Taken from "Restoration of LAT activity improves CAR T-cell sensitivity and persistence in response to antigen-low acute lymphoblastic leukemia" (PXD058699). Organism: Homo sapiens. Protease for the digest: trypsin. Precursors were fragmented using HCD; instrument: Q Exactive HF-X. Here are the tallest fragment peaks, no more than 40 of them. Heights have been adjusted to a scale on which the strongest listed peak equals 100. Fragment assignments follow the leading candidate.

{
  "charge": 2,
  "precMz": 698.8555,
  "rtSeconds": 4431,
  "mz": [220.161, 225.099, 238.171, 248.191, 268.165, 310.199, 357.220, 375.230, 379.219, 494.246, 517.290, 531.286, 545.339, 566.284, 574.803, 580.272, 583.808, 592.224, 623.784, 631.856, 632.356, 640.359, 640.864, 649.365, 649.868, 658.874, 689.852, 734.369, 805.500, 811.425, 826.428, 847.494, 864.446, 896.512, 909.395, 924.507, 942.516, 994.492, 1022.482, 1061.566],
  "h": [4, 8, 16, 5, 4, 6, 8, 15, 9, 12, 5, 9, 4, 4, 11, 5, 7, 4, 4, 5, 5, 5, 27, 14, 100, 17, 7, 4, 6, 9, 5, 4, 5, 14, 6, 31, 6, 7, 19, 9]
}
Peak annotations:
- 238.171: y2
- 375.230: y3
- 545.339: y5
- 805.500: y7
- 310.199: b2
- 592.224: b4
- 909.395: b7
- 1022.482: b8
- 580.272: b9++
- 623.784: b10++
- 220.161: y2-H2O
- 357.220: y3-H2O
- 379.219: b3-H3PO4
- 494.246: b4-H3PO4
- 811.425: b7-H3PO4
- 924.507: b8-H3PO4
- 1061.566: b9-H3PO4
- 531.286: b9-H3PO4++
- 574.803: b10-H3PO4++
- 994.492: a8
- 649.868: p-H3PO4++
- 689.852: p-H2O++
- 225.099: int. HS
Candidate: R[Label:13C(6)]FS[Phospho]DFLGLHSK[Label:2H(4)]
Assignment confidence: 0.99
Could also be: none
PTMs: a heavy SILAC label on R1, phosphorylation on S3 and a SILAC label on K11; Formula: C54[13C]6H88[2H]4N17O19P; Monoisotopic mass: 1395.6945 Da; Matched intensity: 69%; Cleavages seen: 7 of 10; Observed mass: 1395.696 Da; Stretches of unproven order: R1-F2, S3-D4, F5-L6